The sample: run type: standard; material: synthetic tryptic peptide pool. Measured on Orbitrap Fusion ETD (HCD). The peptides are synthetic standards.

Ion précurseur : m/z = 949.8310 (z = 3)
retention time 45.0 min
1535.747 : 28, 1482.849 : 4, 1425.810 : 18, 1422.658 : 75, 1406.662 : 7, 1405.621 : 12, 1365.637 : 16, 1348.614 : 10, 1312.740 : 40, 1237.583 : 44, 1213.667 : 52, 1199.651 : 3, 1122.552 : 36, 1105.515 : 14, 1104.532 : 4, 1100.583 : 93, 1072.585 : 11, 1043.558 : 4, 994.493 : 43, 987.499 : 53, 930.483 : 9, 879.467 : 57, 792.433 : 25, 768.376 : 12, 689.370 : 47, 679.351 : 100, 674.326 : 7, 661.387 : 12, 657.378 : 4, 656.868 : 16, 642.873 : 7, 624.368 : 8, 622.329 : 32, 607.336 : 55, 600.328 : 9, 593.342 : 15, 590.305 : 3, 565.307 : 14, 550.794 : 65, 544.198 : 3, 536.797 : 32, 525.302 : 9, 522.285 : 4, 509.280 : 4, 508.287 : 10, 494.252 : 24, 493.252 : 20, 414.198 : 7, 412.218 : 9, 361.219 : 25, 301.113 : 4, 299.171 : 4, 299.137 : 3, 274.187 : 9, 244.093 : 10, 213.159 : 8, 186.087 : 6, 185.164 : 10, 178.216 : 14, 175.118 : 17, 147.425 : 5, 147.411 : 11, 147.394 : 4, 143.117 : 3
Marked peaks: 175.118: y1+ +R, 274.187: y2+ +V, 361.219: y3+ +S, 508.287: y4+ +F, 565.307: y5+ +G, 622.329: y6+ +G, 679.351: y7+ +G, 792.433: y8+ +L, 879.467: y9+ +S, 994.493: y10+ +D, 1122.552: y11+ +Q, 1237.583: y12+ +D, 1365.637: y13+ +Q, 1422.658: y14+ +G, 1535.747: y15+ +L, 768.376: y15++, 299.171: b4+, 493.252: b6+ +GH, 590.305: b7+ +P, 689.370: b8+ +V, 930.483: b11+ +PSG, 987.499: b12+ +G, 494.252: b12++, 1100.583: b13+ +I, 550.794: b13++, 1213.667: b14+ +L, 607.336: b14++, 1312.740: b15+ +V, 656.868: b15++, 1425.810: b16+ +L, 1482.849: b17+ +G, 1104.532: y11-H2O+, 1105.515: y11-NH3+, 1348.614: y13-NH3+, 1405.621: y14-NH3+, 143.117: a2+, 1072.585: a13+, 185.164: internal LV-CO, 186.087: internal GQ, 213.159: internal LV, 244.093: internal QD, 299.137: internal PSGG, 301.113: internal GQD, 412.218: internal PSGGI, 414.198: internal LGQD, 525.302: internal PSGGIL, 657.378: b15++ 13C
Peptide call: GLGAGHPVPSGGILVLGQDQDSLGGGFSVR (almost certain, 99%)
Modified residues: none
Chemical formula: C124H199N37O40
Calculated mass: 2846.4675 Da
Share of listed intensity explained: 89%
Backbone bonds with an ion: 23 of 29
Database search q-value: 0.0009
Observed mass: 2846.471 Da
Order taken from the database: G1-A4, G5-H6, P9-G11